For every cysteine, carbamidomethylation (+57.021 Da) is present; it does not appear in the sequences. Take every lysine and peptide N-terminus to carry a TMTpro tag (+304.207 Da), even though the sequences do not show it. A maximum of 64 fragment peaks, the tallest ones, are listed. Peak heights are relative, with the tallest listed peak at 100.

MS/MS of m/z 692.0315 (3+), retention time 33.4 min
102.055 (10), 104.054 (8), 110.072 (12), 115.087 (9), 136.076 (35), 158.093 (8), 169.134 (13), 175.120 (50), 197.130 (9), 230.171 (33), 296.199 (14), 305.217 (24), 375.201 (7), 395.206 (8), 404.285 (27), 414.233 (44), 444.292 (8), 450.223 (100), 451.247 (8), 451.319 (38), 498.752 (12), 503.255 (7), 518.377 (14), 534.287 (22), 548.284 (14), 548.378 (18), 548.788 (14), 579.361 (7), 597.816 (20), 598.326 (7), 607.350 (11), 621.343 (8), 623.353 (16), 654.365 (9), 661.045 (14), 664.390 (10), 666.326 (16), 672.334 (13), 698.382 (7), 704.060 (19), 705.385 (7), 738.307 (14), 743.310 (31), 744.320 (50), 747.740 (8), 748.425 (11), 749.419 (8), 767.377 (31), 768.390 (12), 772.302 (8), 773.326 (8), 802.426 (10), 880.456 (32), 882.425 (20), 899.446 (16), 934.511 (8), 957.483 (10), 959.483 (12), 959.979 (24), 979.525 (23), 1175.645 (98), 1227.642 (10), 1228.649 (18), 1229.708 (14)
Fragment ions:
y(1)	175.120
y(3)	375.201
y(4)	503.255
y(5)	666.326
y(6)	767.377
y(7)	880.456
y(8)	979.525
y(10)	1175.645
b(4)	899.446
b(4)²⁺	450.223
b(5)²⁺	498.752
b(6)²⁺	548.284
b(7)²⁺	597.816
b(8)²⁺	654.365
y(1)-NH3	158.093
b(2)-NH3	607.350
b(4)-NH3	882.425
PV-CO internal	169.134
PV internal	197.130
PVV internal	296.199
Imm-E	102.055
Imm-Y	136.076
whole tag	305.217
b(6)²⁺+i	548.788
Peptide candidates:
1. RYCDPVVLTYQAER 0.99
Molecular formula: C85[13C]7H145N23[15N]2O27S
Source protein: CCR4-NOT transcription complex subunit 1 (Cnot1, Q6ZQ08)
Residues: 1538-1551
Taxon: Mus musculus
Observed mass: 2073.073 Da

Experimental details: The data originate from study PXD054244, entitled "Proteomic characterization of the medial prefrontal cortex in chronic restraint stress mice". The sample was taken from Mus musculus. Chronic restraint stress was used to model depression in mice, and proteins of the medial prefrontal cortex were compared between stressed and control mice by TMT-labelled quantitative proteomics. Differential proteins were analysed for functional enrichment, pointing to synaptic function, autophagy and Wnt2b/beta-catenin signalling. Sample conditions: material: medial prefrontal cortex. Digested with trypsin. Measurements were performed with Orbitrap Fusion Lumos as the instrument.